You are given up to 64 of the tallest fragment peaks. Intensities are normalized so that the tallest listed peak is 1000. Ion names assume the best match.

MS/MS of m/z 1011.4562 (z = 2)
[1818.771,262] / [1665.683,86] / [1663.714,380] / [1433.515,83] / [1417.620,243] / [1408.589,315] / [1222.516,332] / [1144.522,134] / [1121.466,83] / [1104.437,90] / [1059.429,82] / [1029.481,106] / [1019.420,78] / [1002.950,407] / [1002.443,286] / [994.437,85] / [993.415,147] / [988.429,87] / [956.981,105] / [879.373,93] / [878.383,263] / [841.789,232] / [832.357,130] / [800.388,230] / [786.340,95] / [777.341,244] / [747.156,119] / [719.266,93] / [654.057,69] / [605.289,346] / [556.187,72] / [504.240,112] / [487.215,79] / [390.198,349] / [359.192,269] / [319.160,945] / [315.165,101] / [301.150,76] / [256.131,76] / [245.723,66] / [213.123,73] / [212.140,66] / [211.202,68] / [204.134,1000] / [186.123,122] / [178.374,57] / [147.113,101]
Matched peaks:
147.113  y1
204.134  y2
319.160  y3
390.198  y4
504.240  y5
605.289  y6
777.341  y8
878.383  y9
993.415  y10
1121.466  y11
1222.516  y12
1408.589  y13
1663.714  y16
832.357  y16²⁺
359.192  b3
800.388  b7
1144.522  b10
1417.620  b13
1818.771  b17
186.123  y2-H2O
301.150  y3-H2O
487.215  y5-NH3
1104.437  y11-NH3
212.140  b2-H2O
213.123  b2-NH3
1002.443  parent-H2O²⁺
1002.950  parent-NH3²⁺
256.131  int(PSA)
ID: KTEPSAWTQDTGDTNAN[+0.9840]GK
ID confidence: 99%
PTMs: deamidation on N17
Molecular formula: C83H128N24O35
Monoisotopic mass: 2020.8974 Da
Cleavages seen: 13 of 18
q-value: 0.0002
Protein match: Protein LYRIC (Mtdh, Q80WJ7)
Protein positions: 313-331
Observed mass: 2020.898 Da
Residues the ladder does not order: K1-E3, P4-A6, G12-D13

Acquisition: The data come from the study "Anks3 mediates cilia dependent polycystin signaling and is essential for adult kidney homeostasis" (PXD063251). The origin of the sample is Mus musculus. Peptides were generated by digestion with trypsin. The instrument was Q Exactive Plus.